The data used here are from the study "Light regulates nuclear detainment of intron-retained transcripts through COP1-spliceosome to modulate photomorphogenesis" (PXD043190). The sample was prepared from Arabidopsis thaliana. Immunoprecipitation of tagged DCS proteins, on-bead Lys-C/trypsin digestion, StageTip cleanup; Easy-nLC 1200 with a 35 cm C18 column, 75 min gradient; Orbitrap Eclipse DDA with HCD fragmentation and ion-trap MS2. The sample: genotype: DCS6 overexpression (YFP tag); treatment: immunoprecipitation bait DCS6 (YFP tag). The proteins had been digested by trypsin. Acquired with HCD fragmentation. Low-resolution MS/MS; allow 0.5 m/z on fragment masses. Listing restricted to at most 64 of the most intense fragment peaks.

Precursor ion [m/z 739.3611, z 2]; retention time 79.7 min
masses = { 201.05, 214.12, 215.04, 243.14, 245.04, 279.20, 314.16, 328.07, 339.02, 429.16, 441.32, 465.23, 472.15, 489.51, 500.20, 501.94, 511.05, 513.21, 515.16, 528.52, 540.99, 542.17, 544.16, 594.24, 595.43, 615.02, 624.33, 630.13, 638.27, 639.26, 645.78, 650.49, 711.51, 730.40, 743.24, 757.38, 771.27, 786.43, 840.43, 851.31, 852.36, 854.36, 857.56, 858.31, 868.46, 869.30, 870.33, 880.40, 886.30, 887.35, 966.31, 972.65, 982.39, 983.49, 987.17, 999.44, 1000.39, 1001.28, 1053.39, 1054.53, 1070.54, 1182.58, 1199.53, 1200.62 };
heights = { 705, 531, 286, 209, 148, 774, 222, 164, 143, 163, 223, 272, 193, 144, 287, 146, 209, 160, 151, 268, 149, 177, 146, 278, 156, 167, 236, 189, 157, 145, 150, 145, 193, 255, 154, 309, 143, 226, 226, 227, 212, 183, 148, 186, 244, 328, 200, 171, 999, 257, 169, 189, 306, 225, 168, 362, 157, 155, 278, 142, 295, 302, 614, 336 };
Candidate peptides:
1. NVGGLSNDELAEIF (99%)
Elemental formula: C64H100N16O24; Intensity explained: 41%; Observed mass: 1476.708 Da; Peptide ends: one end was not made by the enzyme; Residues the ladder does not order: N1-V2, S6-D8, I13-F14
Marked peaks:
214.12: b(2)
243.14: a(3)
279.20: y(2)
328.07: b(4)
441.32: b(5)
500.20: a(6)
624.33: b(7)-H2O
730.40: prec-H2O 2+
757.38: b(8)
868.46: b(9)-H2O
886.30: b(9)
887.35: b(9) iso1
999.44: b(10)
1000.39: b(10) iso1
1070.54: b(11)
1182.58: b(12)-NH3
1199.53: b(12)
1200.62: b(12) iso1